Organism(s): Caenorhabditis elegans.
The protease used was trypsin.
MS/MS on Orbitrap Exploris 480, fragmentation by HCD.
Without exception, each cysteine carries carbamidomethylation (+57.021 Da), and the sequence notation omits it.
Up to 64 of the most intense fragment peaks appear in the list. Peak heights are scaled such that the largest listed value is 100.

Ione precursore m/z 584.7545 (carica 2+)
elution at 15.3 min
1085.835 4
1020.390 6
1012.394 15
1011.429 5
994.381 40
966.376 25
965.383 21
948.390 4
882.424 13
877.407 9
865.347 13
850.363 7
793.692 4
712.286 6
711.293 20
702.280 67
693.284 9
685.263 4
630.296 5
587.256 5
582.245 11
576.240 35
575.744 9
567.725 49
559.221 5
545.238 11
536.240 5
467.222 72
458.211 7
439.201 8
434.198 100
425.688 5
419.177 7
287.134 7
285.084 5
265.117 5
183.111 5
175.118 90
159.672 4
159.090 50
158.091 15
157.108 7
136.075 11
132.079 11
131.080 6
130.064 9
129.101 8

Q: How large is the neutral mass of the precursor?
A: 1167.494 Da, where the mass equals 2 times (m/z − 1.00728).

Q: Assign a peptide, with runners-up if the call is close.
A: WDREDYER (99%)

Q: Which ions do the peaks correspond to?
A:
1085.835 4 [unassigned]
1020.390 6 [unassigned]
1012.394 15 [unassigned]
1011.429 5 [unassigned]
994.381 40 [b7]
966.376 25 [unassigned]
965.383 21 [y7-NH3]
948.390 4 [unassigned]
882.424 13 [unassigned]
877.407 9 [unassigned]
865.347 13 [b6]
850.363 7 [y6-NH3]
793.692 4 [unassigned]
712.286 6 [unassigned]
711.293 20 [y5]
702.280 67 [b5]
693.284 9 [y5-H2O]
685.263 4 [b5-NH3]
630.296 5 [unassigned]
587.256 5 [b4]
582.245 11 [y4]
576.240 35 [precursor-NH3++]
575.744 9 [precursor-H2O++]
567.725 49 [unassigned]
559.221 5 [unassigned]
545.238 11 [unassigned]
536.240 5 [unassigned]
467.222 72 [y3]
458.211 7 [b3]
439.201 8 [unassigned]
434.198 100 [y6++]
425.688 5 [y6-NH3++]
419.177 7 [unassigned]
287.134 7 [y2-NH3]
285.084 5 [unassigned]
265.117 5 [unassigned]
183.111 5 [unassigned]
175.118 90 [y1]
159.672 4 [unassigned]
159.090 50 [imm W]
158.091 15 [y1-NH3]
157.108 7 [y1-H2O]
136.075 11 [imm Y]
132.079 11 [unassigned]
131.080 6 [unassigned]
130.064 9 [unassigned]
129.101 8 [unassigned]

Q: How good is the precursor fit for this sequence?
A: Since the calculated m/z is 584.7545, the error works out to 0.0 ppm.

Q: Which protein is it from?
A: Large ribosomal subunit protein uL16 (rpl-10L, Q09533), residues 176 to 183.

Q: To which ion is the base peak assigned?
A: Identity of m/z 434.198: y6++ - the last 6 residues (REDYER), charge 2+.

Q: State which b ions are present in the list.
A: b3, b4, b5, b6 and b7.